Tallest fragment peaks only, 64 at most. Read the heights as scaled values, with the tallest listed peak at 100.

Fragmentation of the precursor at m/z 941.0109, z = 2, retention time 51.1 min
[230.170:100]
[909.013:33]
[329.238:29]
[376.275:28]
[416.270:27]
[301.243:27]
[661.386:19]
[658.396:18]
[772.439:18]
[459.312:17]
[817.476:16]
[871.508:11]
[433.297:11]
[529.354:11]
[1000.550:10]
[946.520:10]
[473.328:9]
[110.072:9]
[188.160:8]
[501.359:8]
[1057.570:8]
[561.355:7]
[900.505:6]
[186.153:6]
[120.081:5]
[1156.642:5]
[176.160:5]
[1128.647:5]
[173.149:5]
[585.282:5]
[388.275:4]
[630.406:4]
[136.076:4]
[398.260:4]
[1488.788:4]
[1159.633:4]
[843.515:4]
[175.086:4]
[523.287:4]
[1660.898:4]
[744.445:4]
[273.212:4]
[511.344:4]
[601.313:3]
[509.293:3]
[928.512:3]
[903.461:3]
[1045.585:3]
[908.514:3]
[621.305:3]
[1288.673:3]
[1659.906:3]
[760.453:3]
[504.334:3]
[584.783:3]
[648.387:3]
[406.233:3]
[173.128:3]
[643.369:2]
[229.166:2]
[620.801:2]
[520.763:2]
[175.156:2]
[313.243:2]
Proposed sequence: [+229.1629]-VSLENVEGVW[+15.9949]M[+15.9949]K[+229.1629] 0.90
Modifications: a TMT 6/10/11-plex tag on the N-terminus, oxidation on W10, oxidation on M11 and a TMT 6/10/11-plex tag on K12
Molecular formula: C78[13C]8H139N17[15N]2O25S
Precursor error: -2.5 ppm
Backbone bonds with an ion: 10 of 11
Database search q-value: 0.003
Species: Mus musculus
Measured neutral mass: 1880.007 Da
Order taken from the database: W10-M11
Peak assignments:
376.28 → y1
329.24 → b1
416.27 → b2
529.35 → b3
658.40 → b4
772.44 → b5
871.51 → b6
1000.55 → b7
1057.57 → b8
1156.64 → b9
459.31 → y2-CH4SO
661.39 → y3-CH4SO
760.45 → y4-CH4SO
817.48 → y5-CH4SO
946.52 → y6-CH4SO
1045.59 → y7-CH4SO
1159.63 → y8-CH4SO
1288.67 → y9-CH4SO
1488.79 → y11-CH4SO
398.26 → b2-H2O
511.34 → b3-H2O
301.24 → a1
388.28 → a2
501.36 → a3
630.41 → a4
744.45 → a5
843.52 → a6
1128.65 → a9
909.01 → parent-CH4SO 2+
230.17 → cleaved tag

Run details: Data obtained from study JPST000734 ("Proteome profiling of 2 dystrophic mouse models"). Species of origin: Mus musculus. Proteome profiling of tibialis anterior muscle from wild-type C57BL/6 mice and two dystrophin-deficient Duchenne muscular dystrophy models (mdx and mdx52) at three ages, with three mice per group. Each age was analysed as one TMT10 set containing all three genotypes, then fractionated by peptide isoelectric focusing. Experimental condition: strain: C57BL/6 background; material: tibialis anterior muscle; health: mixed: healthy and Duchenne muscular dystrophy models; multiplexed genotypes: wild type, mdx, mdx52 (3 mice each); fraction: IEF fraction 52. Enzyme used for proteolysis: trypsin. MS2 spectra: HCD, acquired on Q Exactive.